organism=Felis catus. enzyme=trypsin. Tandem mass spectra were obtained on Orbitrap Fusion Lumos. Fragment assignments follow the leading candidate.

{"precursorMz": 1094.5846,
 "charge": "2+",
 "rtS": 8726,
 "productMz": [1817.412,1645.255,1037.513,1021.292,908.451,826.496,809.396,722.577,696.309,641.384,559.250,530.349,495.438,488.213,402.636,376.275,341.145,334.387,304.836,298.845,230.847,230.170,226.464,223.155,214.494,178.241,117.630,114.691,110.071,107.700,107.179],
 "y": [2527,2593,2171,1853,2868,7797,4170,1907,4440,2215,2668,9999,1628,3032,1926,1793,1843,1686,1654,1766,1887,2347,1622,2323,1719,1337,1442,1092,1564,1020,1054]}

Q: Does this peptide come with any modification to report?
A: Yes, namely acetylation on the N-terminus and a TMT 6/10/11-plex tag on K18.

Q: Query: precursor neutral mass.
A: In daltons, 2187.155, from (m/z − 1.00728) × 2.

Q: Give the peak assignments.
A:
y1	376.275
y3	530.349
y6	826.496
b3	341.145
b4	488.213
b5	559.250
b6	696.309
b7	809.396
b9	1037.513
y4-NH3	641.384
Imm-H	110.071
whole tag	230.170

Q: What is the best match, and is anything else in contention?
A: [Acetyl]-SNPFAHLVEPLDPAQPGK[TMT6plex]
Chance of being right: 99%
Close rivals: none in contention

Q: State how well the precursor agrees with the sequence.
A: Using the theoretical m/z of 1094.5836, one obtains an error of +0.9 ppm.

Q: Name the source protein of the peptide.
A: Iron-responsive element-binding protein 1 (ACO1, A0ABI7X6T6), residues 2 to 19.

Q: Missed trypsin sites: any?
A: Missed sites: 0.